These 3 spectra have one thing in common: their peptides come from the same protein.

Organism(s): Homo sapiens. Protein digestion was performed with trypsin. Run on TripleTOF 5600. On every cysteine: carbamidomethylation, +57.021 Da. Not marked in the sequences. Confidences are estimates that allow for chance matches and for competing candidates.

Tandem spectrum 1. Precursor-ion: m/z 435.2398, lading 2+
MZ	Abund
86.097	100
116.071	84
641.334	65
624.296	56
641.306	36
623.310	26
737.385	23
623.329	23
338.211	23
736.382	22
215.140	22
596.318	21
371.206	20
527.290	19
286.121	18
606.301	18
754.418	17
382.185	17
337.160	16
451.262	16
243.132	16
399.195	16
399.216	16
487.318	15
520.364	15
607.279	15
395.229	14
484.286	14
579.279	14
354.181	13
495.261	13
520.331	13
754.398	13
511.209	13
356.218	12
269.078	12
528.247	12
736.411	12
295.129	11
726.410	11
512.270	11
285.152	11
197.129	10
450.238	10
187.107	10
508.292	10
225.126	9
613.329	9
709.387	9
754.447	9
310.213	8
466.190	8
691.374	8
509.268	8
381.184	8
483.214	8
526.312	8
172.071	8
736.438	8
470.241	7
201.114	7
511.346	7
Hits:
* ELLGNNIP - 0.99
Ion assignments: 116.071 y1, 243.132 b2, 356.218 b3, 527.290 b5, 641.334 b6, 754.418 b7, 225.126 b2-H2O, 338.211 b3-H2O, 395.229 b4-H2O, 509.268 b5-H2O, 623.310 b6-H2O, 624.296 b6-NH3, 736.411 b7-H2O, 737.385 b7-NH3, 215.140 a2, 172.071 internal-GN, 86.097 immonium L/I

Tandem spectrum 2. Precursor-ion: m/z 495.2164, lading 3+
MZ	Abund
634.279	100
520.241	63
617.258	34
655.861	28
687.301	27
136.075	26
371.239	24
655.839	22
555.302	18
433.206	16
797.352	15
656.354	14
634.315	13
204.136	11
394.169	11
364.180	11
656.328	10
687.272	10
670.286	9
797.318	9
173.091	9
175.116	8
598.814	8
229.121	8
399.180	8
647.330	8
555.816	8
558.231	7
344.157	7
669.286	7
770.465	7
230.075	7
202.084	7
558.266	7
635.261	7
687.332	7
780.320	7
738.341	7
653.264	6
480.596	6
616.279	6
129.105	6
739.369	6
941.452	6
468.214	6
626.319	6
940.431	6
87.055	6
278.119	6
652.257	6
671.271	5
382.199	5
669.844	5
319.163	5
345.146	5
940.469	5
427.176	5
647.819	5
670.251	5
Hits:
* LDNTNEYNSNDGK - 0.99
Ion assignments: 204.136 y2, 319.163 y3, 433.206 y4, 520.241 y5, 634.279 y6, 797.352 y7, 399.180 y7++, 229.121 b2, 558.266 b5, 687.301 b6, 129.105 y1-H2O, 616.279 y6-H2O, 617.258 y6-NH3, 780.320 y7-NH3, 669.286 b6-H2O, 670.286 b6-NH3, 202.084 internal-NS, 345.146 internal-TNE, 87.055 immonium N, 136.075 immonium Y

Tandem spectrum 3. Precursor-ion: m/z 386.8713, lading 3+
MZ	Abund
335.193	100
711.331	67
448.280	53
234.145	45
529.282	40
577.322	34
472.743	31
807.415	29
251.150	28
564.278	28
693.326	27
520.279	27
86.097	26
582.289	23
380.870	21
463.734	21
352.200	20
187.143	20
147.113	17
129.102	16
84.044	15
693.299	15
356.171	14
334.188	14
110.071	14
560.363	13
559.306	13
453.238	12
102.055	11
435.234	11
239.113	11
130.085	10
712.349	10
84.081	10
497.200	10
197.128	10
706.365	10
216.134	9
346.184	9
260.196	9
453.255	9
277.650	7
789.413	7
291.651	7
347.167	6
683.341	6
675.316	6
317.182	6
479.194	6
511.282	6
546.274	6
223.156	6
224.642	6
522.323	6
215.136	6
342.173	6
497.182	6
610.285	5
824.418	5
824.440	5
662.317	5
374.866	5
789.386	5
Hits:
* TLHTEELTSK - 0.99
Ion assignments: 147.113 y1, 234.145 y2, 335.193 y3, 448.280 y4, 224.642 y4++, 577.322 y5, 706.365 y6, 807.415 y7, 472.743 y8++, 529.282 y9++, 215.136 b2, 352.200 b3, 582.289 b5, 291.651 b5++, 711.331 b6, 356.171 b6++, 824.418 b7, 129.102 y1-H2O, 130.085 y1-NH3, 216.134 y2-H2O, 317.182 y3-H2O, 559.306 y5-H2O, 463.734 y8-H2O++, 520.279 y9-H2O++, 197.128 b2-H2O, 334.188 b3-H2O, 435.234 b4-H2O, 564.278 b5-H2O, 693.326 b6-H2O, 347.167 b6-H2O++, 187.143 a2, 683.341 a6, 380.870 p-H2O+++, 223.156 internal-LH-CO, 239.113 internal-HT, 251.150 internal-LH, 497.200 internal-HTEE, 84.044 immonium E-H2O, 84.081 immonium K-NH3, 86.097 immonium L/I, 102.055 immonium E, 110.071 immonium H

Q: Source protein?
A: LINE-1 type transposase domain-containing protein 1 (L1TD1, Q5T7N2).

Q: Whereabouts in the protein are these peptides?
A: LDNTNEYNSNDGK (146-158), TLHTEELTSK (596-605), ELLGNNIP (858-865).

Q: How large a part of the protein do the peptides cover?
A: 4%, that is 31 of 865 residues.